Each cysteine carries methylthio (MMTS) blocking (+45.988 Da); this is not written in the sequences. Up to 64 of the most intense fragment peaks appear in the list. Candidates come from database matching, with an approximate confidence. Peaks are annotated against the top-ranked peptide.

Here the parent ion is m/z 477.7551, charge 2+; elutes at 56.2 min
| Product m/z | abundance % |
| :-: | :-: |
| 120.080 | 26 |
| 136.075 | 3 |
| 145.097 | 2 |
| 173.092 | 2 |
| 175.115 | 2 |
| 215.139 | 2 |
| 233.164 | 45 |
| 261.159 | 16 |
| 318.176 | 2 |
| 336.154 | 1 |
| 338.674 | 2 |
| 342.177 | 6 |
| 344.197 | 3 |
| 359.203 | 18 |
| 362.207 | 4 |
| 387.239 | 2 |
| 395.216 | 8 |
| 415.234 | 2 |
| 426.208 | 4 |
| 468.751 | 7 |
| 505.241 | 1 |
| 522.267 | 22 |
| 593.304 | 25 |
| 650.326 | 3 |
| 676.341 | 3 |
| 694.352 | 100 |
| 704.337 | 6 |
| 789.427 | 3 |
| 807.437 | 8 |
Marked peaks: 359.203 is y3, 522.267 is y4, 593.304 is y5, 694.352 is y6, 807.437 is y7, 261.159 is b2, 362.207 is b3, 342.177 is y3-NH3, 505.241 is y4-NH3, 676.341 is y6-H2O, 338.674 is y6-H2O^2+, 789.427 is y7-H2O, 395.216 is y7-H2O^2+, 344.197 is b3-H2O, 415.234 is b4-H2O, 233.164 is a2, 468.751 is prec-H2O^2+, 145.097 is internal-TA-CO, 173.092 is internal-TA, 215.139 is internal-LT, 336.154 is internal-TAY, 120.080 is imm F, 136.075 is imm Y
Proposed sequence: FLTAYPSR
Certainty: high, 85%
Next best: -
Elemental formula: C45H67N11O12
Calculated monoisotopic mass: 953.4971 Da
Mass error: -1.5 ppm

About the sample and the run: Digested with trypsin. Instrument of acquisition: LTQ Orbitrap Elite.